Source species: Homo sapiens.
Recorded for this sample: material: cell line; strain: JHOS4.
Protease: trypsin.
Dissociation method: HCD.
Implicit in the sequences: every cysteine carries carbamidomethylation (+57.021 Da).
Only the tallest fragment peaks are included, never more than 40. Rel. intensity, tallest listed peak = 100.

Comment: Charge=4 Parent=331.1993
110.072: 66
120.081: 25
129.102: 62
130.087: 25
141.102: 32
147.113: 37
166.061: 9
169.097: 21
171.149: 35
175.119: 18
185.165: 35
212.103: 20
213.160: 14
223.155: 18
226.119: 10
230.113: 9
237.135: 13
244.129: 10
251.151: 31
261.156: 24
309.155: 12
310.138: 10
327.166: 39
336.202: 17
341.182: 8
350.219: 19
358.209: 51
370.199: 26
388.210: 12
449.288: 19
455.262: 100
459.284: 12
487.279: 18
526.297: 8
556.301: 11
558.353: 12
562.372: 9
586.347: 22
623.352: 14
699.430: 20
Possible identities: {"IVVHLHPAPPNK": "99%"}
Mods: none; Monoisotopic mass: 1320.7666 Da; Error: +1.1 ppm; Matched intensity: 75%; Cleavages seen: 9 of 11; From protein: Vacuolar protein-sorting-associated protein 36 (VPS36, Q86VN1); Protein positions: 82-93; Taxon: Homo sapiens
Identified fragments: y1 +K = 147.113, y2 +N = 261.156, y3 +P = 358.209, y4 +P = 455.262, y5 +A = 526.297, y6 +P = 623.352, b2 +IV = 213.160, b4 +VH = 449.288, b5 +L = 562.372, b6 +H = 699.430, b6++ = 350.219, y1-H2O = 129.102, y1-NH3 = 130.087, y2-NH3 = 244.129, y3-NH3 = 341.182, a2 = 185.165, int(PA-CO) = 141.102, int(PA) = 169.097, int(PN) = 212.103, int(HL-CO) = 223.155, int(VH) = 237.135, int(HL) = 251.151, int(PPN) = 309.155, int(VVH) = 336.202, int(HLH) = 388.210, int(VHLH) = 487.279, imm H = 110.072